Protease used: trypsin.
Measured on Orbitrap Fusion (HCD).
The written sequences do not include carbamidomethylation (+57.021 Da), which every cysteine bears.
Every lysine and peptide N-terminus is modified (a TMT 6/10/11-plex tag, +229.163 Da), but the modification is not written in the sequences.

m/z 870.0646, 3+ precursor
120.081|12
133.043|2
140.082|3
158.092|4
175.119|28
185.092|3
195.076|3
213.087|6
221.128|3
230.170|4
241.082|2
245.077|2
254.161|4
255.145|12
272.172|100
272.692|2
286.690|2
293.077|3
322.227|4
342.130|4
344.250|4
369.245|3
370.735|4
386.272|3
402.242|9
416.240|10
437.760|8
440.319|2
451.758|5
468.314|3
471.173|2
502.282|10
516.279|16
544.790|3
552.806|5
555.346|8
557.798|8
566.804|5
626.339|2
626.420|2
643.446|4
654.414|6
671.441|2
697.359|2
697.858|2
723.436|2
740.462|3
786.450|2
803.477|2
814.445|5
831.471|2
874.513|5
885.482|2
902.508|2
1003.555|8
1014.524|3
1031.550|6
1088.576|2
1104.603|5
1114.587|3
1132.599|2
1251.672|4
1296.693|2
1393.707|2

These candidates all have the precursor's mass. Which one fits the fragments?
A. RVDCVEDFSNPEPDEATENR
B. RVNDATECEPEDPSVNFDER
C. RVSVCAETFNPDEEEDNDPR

C
How many b and y ions does each candidate match? 2 for A, 2 for B and 15 for C.

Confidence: almost certain
Fragment annotation: 175.119 (y1); 272.172 (y2); 386.272 (b1); 286.690 (b3++); 671.441 (b4); 831.471 (b5); 416.240 (b5++); 902.508 (b6); 451.758 (b6++); 1031.550 (b7); 516.279 (b7++); 1132.599 (b8); 566.804 (b8++); 1393.707 (b10); 697.359 (b10++); 158.092 (y1-NH3); 254.161 (y2-H2O); 255.145 (y2-NH3); 468.314 (b2-NH3); 555.346 (b3-NH3); 654.414 (b4-NH3); 814.445 (b5-NH3); 885.482 (b6-NH3); 1014.524 (b7-NH3); 1114.587 (b8-H2O); 557.798 (b8-H2O++); 643.446 (a4); 803.477 (a5); 874.513 (a6); 1003.555 (a7); 1104.603 (a8); 185.092 (int PD-CO); 213.087 (int PD); 245.077 (int DE); 342.130 (int PDE); 471.173 (int PDEE); 120.081 (immonium F); 133.043 (immonium C(cam)); 230.170 (intact tag); 697.858 (b10++ iso1)